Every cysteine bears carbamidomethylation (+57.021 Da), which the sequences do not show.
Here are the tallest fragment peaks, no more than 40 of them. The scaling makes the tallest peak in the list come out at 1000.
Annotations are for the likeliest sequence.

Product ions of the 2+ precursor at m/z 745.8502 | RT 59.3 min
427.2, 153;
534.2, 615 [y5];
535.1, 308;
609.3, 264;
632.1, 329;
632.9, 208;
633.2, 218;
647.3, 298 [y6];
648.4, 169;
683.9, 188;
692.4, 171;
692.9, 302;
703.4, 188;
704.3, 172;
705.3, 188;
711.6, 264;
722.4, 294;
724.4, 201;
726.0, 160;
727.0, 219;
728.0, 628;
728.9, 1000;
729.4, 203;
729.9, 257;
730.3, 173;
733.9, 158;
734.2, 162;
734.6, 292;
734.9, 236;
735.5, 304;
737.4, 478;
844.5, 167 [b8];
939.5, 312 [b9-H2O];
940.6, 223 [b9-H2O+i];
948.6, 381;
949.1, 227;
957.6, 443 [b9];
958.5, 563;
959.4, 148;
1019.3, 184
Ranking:
1) VVIADCGQ[Deamidated]LPMSEA (0.55)

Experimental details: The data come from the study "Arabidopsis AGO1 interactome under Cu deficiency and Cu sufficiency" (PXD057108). Sample source (organism): Arabidopsis thaliana. Sample details: strain: Col-0; material: seedlings; time: 12 days growth; extract: Strep-Tactin affinity purification of TST-AGO1 complexes. Protein digestion was performed with trypsin. MS/MS on Orbitrap Fusion, fragmentation by CID. Fragment masses are of low resolution, good to about 0.5 m/z.